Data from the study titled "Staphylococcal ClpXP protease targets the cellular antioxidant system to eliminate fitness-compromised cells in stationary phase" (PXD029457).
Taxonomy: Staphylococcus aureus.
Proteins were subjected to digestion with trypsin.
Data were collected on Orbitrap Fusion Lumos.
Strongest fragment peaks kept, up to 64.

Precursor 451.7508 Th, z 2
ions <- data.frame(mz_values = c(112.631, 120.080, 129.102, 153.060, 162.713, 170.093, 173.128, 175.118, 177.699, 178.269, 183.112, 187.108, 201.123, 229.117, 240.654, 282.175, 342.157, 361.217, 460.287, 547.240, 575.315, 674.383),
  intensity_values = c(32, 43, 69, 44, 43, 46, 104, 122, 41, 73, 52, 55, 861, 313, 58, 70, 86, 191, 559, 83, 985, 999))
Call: DLVDVSVR [near certain]
Mods: none
Explained intensity: 83%
Source protein: ATP-dependent protease ATPase subunit HslU (hslU, P63796)
Residues: 106-113
Residues the ladder does not order: D1-L2, S6-V7
Fragment ions: 175.118 = y1+, 187.108 = int VS, 201.123 = a2+, 229.117 = b2+, 361.217 = y3+, 460.287 = y4+, 575.315 = y5+, 674.383 = y6+